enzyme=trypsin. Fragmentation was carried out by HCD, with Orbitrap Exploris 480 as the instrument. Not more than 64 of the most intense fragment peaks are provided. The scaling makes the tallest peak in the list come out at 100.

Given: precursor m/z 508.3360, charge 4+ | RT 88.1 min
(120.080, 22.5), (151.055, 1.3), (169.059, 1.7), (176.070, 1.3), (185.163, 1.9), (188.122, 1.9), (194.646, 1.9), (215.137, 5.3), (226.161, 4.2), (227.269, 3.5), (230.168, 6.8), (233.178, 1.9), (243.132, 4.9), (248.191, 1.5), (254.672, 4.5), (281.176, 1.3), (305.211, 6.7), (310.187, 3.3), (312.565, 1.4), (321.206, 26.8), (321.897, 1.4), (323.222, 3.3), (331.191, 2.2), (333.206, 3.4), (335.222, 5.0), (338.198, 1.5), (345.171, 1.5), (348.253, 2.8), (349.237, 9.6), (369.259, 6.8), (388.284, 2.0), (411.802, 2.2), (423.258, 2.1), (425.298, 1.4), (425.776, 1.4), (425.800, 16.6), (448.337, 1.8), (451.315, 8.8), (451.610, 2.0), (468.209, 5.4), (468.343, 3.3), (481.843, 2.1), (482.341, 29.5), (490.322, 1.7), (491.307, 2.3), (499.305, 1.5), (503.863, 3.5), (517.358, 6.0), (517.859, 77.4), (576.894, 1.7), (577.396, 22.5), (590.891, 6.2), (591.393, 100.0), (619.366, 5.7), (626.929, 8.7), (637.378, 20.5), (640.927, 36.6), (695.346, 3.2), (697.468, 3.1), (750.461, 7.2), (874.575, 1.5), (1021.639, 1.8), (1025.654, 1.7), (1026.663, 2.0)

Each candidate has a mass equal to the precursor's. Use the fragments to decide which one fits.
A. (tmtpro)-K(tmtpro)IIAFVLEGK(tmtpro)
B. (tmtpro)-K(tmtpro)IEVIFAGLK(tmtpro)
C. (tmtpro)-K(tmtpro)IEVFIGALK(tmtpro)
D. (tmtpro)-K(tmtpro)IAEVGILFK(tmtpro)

A, that is, (tmtpro)-K(tmtpro)IIAFVLEGK(tmtpro). The counts of b and y ions that match are 12 for A, 5 for B, 5 for C and 4 for D.

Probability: 99%
Peak labels:
y1 451.315
y1 2+ 226.161
y2 2+ 254.672
y3 637.378
y4 750.461
b1 2+ 369.259
b2 2+ 425.800
b3 2+ 482.341
b4 2+ 517.859
b5 2+ 591.393
b6 2+ 640.927
b7 2+ 697.468
y2-H2O 490.322
y2-NH3 491.307
y3-H2O 619.366
y3-H2O 2+ 310.187
int(LE-CO) 215.137
int(LE) 243.132
Imm-F 120.080
intact tag 305.211